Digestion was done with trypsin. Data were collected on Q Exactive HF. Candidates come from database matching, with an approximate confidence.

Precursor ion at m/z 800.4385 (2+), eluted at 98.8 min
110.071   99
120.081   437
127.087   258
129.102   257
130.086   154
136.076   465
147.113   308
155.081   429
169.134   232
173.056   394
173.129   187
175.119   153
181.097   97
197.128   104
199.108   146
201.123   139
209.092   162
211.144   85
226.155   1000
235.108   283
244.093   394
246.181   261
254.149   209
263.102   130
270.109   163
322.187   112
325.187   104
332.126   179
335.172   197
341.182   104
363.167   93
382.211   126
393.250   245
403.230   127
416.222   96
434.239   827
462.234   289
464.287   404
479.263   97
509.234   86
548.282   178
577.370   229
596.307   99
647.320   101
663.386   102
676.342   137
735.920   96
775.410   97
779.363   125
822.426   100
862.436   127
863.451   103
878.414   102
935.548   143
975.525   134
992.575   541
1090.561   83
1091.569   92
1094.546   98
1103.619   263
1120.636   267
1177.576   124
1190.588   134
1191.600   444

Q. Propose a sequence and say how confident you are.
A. EPGPVQGGTTVIAFVK
Certainty: 99%

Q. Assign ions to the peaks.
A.
* 147.113 = y1
* 246.181 = y2
* 393.250 = y3
* 464.287 = y4
* 577.370 = y5
* 935.548 = y9
* 992.575 = y10
* 1120.636 = y11
* 735.920 = y15^2
* 129.102 = y1-18
* 130.086 = y1-17
* 1103.619 = y11-17
* 209.092 = b2-18
* 363.167 = b4-18
* 462.234 = b5-18
* 647.320 = b7-18
* 199.108 = a2
* 254.149 = int GPV
* 325.187 = int PVQ
* 382.211 = int GPVQ
* 479.263 = int PGPVQ
* 120.081 = immonium F
Likely interfering peptide: DFSASDLSVQPEFR (2+), giving y1 175.119, b2 263.102, y2 322.187, y4 548.282, y5 676.342, y6 775.410, y7 862.436, y8 975.525, y10 1177.576